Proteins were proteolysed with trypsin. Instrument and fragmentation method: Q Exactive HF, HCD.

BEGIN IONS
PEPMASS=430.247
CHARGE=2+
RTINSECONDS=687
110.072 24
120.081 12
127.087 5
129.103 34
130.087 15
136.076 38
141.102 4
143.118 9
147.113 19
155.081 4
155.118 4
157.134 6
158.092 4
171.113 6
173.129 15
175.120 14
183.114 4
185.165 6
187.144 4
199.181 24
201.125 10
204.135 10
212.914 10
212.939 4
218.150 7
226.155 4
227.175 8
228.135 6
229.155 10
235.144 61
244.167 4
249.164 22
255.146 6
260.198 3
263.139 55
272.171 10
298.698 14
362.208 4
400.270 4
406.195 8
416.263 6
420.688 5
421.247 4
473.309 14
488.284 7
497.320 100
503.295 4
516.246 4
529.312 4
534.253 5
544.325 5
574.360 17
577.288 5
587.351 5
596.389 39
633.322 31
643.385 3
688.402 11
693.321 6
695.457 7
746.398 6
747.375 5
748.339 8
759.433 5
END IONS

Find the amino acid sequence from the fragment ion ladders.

The precursor m/z of 430.247 at charge 2+ translates to a neutral mass of 858.479 Da.

y series, read from the C-terminus, starting from water plus a proton (19.018):
y1 147.113: +128.095 = K
y2 204.135: +57.022 = G
y4 406.195: +202.060 = perhaps A + M, or D + S (order unknown)
y5 534.253: +128.058 = Q
y6 633.322: +99.069 = V
From the last y ion to the whole peptide (MH+): 226.16 = a mass that would fit L/I + L/I

From these steps alone: [226.16]VQ[202.060]GK.

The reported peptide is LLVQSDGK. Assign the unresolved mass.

226.16 = LL (calculated 226.168)
202.060 = SD (calculated 202.059)
Total: 858.481 Da calculated, 858.479 Da from the precursor.

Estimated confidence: 99%
Peak labels: 129.103 -> y1-H2O, 633.322 -> y6, 199.181 -> a2, 147.113 -> y1, 130.087 -> y1-NH3, 204.135 -> y2, 227.175 -> b2, 406.195 -> y4, 534.253 -> y5, 421.247 -> p-H2O^2, 516.246 -> y5-H2O